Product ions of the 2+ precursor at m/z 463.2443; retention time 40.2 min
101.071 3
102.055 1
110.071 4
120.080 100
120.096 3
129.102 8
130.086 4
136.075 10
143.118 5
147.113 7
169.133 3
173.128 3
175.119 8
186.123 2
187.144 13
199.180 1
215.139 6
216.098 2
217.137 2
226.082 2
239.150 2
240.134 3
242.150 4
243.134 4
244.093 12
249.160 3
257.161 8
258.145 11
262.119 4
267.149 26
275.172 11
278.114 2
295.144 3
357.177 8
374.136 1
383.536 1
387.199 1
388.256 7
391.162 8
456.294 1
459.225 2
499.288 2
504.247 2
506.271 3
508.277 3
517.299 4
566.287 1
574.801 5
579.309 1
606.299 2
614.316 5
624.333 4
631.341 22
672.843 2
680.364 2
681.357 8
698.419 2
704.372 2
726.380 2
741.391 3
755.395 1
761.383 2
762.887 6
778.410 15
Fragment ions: y1 +K at 147.113, y2 +Q at 275.172, y3 +I at 388.256, y4 +E at 517.299, y5 +N at 631.341, y6 +F at 778.410, b2 +FF at 295.144, y1-H2O at 129.102, y1-NH3 at 130.086, y2-H2O at 257.161, y2-NH3 at 258.145, y4-H2O at 499.288, y5-NH3 at 614.316, y6-NH3 at 761.383, a2 at 267.149, internal EI-CO at 215.139, internal NE-CO at 216.098, internal NE-H2O at 226.082, internal IQ at 242.150, internal EI at 243.134, internal NE at 244.093, internal FN at 262.119, internal NEI at 357.177, internal FNE at 391.162, internal FNEI at 504.247, immonium Q at 101.071, immonium E at 102.055, immonium F at 120.080
Peptide: FFNEIQK
Probability: 0.99
Modified residues: none
Elemental formula: C44H64N10O12
Theoretical neutral mass: 924.4705 Da
Cleavages seen: 6 of 6
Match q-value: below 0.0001
Organism: Zalophus californianus
Observed mass: 924.474 Da
Residues the ladder does not order: none

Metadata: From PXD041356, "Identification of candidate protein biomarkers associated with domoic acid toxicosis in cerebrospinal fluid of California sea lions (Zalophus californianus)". Species: Zalophus californianus. Conditions of this sample: material: cerebrospinal fluid; setting: stranded animals in rehabilitation, collected post-mortem. Protease used: trypsin. The spectra were recorded on Orbitrap Fusion Lumos.